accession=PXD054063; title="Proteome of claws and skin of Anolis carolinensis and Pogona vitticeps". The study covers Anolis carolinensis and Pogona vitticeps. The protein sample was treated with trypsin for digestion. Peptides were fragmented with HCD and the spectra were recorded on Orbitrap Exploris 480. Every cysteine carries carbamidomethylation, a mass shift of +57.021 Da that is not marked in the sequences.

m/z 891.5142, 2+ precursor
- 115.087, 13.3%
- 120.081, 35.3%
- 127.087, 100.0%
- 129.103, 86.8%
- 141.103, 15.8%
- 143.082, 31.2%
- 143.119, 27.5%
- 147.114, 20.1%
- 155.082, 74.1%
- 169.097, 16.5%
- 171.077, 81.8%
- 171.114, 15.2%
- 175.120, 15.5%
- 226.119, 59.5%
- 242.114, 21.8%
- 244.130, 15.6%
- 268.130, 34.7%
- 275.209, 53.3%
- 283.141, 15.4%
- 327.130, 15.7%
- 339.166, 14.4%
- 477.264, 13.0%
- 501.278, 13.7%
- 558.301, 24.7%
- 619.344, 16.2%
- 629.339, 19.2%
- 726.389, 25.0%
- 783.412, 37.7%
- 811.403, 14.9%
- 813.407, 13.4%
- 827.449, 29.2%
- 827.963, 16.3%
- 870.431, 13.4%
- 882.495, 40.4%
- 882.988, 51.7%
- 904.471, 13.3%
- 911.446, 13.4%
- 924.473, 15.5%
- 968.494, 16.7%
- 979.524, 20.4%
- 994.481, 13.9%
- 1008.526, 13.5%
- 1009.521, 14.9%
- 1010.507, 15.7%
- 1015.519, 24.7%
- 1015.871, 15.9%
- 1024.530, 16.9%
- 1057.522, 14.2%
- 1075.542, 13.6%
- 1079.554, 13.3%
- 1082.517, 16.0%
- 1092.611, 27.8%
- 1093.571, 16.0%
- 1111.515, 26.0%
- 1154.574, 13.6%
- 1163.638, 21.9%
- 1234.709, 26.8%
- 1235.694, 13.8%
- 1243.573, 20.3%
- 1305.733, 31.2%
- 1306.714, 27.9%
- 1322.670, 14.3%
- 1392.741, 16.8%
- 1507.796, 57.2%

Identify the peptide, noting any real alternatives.
RVIQYFATIAAASDKK [very likely]

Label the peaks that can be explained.
129.103 → y(1)-H2O+
1507.796 → b(14)+
275.209 → y(2)+
882.988 → p-NH3++
882.495 → p-H2O++
120.081 → Imm-F
1305.733 → b(12)+
1092.611 → b(9)+
1234.709 → b(11)+
1163.638 → b(10)+
979.524 → b(8)+
147.114 → y(1)+
1392.741 → b(13)+
619.344 → y(6)+
477.264 → y(4)+

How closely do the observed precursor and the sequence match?
The calculated m/z comes out at 891.4991, for an error of +17.0 ppm.

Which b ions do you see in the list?
b8, b9, b10, b11, b12, b13 and b14.

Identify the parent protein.
Myosin-4-like (LOC110075059, A0ABM5FM93, Pogona vitticeps), residues 191 to 206 (not unique: other genes encoding it, 1).

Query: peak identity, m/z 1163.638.
You are looking at b(10)+ at m/z 1163.638, which corresponds to the first 10 residues (RVIQYFATIA), charge 1+.